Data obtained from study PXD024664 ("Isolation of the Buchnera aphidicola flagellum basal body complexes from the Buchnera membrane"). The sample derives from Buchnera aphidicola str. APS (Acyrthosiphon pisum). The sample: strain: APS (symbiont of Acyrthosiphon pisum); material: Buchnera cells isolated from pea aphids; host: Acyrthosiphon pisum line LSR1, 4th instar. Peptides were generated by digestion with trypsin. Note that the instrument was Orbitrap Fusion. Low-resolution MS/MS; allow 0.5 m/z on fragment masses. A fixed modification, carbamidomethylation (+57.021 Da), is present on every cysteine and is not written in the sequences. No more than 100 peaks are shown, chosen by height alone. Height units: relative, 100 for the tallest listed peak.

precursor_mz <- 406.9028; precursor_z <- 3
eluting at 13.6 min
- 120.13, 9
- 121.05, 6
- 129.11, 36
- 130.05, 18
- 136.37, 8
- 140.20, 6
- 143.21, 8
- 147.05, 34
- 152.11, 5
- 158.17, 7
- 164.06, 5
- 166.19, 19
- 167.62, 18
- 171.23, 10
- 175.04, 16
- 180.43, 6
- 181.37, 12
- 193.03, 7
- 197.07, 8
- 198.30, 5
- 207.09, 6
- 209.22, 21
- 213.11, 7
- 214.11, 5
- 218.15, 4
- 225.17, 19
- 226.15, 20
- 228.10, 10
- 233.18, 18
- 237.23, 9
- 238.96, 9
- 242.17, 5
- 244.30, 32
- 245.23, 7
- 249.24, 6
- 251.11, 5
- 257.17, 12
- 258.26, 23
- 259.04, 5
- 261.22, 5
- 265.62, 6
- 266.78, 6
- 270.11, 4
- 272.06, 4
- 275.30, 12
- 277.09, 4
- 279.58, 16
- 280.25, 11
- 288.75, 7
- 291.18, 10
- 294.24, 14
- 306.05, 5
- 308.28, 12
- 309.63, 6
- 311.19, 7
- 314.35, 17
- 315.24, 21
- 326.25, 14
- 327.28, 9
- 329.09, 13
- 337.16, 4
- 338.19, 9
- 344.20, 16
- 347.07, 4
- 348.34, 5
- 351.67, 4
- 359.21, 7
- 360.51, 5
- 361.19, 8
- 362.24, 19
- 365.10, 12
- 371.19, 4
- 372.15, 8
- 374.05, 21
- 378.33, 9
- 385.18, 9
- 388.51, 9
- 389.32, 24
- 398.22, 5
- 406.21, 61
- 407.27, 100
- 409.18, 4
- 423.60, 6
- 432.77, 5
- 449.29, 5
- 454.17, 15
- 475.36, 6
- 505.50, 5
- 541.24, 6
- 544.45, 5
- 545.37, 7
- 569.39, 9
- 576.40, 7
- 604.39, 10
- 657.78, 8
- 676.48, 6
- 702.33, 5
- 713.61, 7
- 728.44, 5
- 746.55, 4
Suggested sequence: HSHLTVAVVQK
Confidence: 99%
Other possibilities: none found
Calculated monoisotopic mass: 1217.6881 Da
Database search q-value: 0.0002
Protein: 4-hydroxy-tetrahydrodipicolinate reductase (dapB, P57246)
Order not fixed by the main ion series: H1-S2, A7-V9
Peaks accounted for: y(1) +K (147.05), y(2) +Q (275.30), y(5) +AVV (544.45), b(2) +HS (225.17), b(3) +H (362.24), b(4) +L (475.36), b(5) +T (576.40), b(5)++ (288.75), b(6)++ +V (338.19), y(1)-H2O (129.11), y(2)-H2O (257.17), a(2) (197.07), y(3) or b(7)++ (374.05)